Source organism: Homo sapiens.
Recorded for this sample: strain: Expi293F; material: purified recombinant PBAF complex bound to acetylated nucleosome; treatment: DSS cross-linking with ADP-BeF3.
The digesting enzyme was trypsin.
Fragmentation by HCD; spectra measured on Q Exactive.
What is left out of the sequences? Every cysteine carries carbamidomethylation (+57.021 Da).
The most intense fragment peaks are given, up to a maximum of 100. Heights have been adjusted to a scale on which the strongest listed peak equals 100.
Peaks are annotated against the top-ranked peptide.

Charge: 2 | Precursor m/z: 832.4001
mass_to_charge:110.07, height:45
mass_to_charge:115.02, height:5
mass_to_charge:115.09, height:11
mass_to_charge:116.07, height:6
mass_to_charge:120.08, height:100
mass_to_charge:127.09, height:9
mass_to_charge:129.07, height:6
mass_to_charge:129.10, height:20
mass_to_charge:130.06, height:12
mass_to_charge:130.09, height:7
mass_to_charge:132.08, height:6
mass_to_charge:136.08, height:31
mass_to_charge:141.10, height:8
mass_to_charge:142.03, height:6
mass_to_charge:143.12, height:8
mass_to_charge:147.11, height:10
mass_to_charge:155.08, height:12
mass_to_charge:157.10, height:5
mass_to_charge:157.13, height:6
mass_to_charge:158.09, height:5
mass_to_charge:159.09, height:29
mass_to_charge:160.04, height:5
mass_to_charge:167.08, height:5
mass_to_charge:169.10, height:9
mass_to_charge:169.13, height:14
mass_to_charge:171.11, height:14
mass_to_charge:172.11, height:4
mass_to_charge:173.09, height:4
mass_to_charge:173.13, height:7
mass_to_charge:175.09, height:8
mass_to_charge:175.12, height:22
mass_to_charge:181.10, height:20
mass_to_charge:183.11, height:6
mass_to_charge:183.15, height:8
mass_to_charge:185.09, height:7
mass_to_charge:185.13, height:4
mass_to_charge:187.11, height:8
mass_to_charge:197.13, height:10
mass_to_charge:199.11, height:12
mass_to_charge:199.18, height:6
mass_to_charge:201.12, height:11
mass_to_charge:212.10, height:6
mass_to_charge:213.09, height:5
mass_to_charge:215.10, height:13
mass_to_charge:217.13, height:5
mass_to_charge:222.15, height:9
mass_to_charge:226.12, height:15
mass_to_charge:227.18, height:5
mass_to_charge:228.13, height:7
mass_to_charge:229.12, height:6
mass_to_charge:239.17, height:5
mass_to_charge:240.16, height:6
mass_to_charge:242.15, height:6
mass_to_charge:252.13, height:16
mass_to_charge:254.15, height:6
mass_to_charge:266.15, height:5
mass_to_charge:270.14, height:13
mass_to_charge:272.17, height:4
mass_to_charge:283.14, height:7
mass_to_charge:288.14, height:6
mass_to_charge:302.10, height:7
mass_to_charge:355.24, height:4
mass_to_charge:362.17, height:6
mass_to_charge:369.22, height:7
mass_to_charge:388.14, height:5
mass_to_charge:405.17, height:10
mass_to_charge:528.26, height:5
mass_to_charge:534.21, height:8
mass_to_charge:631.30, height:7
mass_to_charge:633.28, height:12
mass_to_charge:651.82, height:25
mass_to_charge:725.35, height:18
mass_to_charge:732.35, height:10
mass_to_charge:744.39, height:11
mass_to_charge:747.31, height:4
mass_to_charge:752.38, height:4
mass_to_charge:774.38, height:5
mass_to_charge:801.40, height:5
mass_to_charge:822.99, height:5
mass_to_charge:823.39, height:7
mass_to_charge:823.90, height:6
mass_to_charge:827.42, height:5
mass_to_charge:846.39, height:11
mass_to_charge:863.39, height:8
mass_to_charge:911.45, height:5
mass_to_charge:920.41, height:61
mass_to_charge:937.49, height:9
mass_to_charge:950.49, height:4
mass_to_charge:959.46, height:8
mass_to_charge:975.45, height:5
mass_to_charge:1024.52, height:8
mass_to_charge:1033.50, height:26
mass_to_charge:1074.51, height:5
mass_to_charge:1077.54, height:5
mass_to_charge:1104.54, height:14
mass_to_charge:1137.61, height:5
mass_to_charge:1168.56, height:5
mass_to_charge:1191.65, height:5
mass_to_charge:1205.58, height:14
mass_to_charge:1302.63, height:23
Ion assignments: 405.17 = y(3), 534.21 = y(4), 633.28 = y(5), 732.35 = y(6), 863.39 = y(7), 920.41 = y(8), 1033.50 = y(9), 1104.54 = y(10), 1205.58 = y(11), 1302.63 = y(12), 651.82 = y(12)++, 725.35 = y(13)++, 215.10 = b(2), 362.17 = b(3), 631.30 = b(6), 744.39 = b(7), 801.40 = b(8), 388.14 = y(3)-NH3, 187.11 = a(2), 823.39 = precursor-H2O++, 823.90 = precursor-NH3++, 242.15 = int(AIG), 252.13 = int(PTA-H2O), 270.14 = int(PTA), 288.14 = int(GMV), 120.08 = immonium F
Top hit: VDFPTAIGMVVERDD
Match confidence: high, 99%
Modifications: none
Chemical formula: C72H114N18O25S
Calculated monoisotopic mass: 1662.7923 Da
Bond coverage: 11 of 14
Source protein: Actin-like protein 6A (ACTL6A, O96019)
Location: 35-49
Species: Homo sapiens
Observed mass: 1662.786 Da
Termini: one end was not made by the enzyme
Residues the ladder does not order: V1-D2, R13-D15